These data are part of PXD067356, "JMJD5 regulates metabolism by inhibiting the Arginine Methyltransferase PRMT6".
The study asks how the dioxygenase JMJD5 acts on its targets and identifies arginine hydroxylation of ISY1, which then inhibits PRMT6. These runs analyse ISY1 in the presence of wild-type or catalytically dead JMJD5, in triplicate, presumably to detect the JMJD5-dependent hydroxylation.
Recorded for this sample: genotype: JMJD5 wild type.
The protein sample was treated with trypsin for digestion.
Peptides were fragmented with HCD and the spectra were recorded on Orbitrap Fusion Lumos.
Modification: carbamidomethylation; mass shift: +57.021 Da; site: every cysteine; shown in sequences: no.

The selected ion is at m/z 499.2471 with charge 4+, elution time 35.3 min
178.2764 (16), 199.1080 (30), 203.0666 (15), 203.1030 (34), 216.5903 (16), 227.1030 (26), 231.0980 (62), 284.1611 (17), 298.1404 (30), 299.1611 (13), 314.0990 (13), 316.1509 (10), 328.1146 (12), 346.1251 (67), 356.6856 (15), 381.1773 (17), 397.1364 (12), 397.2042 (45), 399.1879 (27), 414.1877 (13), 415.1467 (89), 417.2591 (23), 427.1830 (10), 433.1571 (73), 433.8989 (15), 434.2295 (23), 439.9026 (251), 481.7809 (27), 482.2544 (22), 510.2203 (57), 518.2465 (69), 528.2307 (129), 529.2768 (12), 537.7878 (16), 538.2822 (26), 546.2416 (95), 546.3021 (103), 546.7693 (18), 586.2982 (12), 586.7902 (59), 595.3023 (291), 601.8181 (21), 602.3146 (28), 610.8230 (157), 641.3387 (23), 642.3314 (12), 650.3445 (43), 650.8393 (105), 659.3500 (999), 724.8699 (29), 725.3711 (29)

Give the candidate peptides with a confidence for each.
* TEDSLMPEEEFLRRNK | firm

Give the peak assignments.
int(PE-CO) at 199.1080, int(DS) at 203.0666, a2 at 203.1030, int(PE) at 227.1030, b2 at 231.0980, int(DSL-H2O) at 298.1404, int(DSL) at 316.1509, b3-H2O at 328.1146, b3 at 346.1251, b4-H2O at 415.1467, y3 at 417.2591, b4 at 433.1571, y10³⁺ at 439.9026, y7²⁺ at 481.7809, a5 at 518.2465, b5-H2O at 528.2307, y8-NH3²⁺ at 537.7878, b5 at 546.2416, y8²⁺ at 546.3021, y9-H2O²⁺ at 601.8181, y9-NH3²⁺ at 602.3146, y9²⁺ at 610.8230, y10-H2O²⁺ at 650.3445, y10-NH3²⁺ at 650.8393, y10²⁺ at 659.3500, y11²⁺ at 724.8699, y11²⁺ 13C at 725.3711

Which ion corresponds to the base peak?
Assignment for m/z 659.3500: y10²⁺, i.e. the last 10 residues (PEEEFLRRNK), charge 2+.

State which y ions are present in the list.
y3, y7, y8, y9, y10 and y11.

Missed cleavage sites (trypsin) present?
2, C-terminal to R13 and R14.

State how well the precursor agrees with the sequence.
Compared with the calculated m/z (499.2466), the error amounts to +0.9 ppm.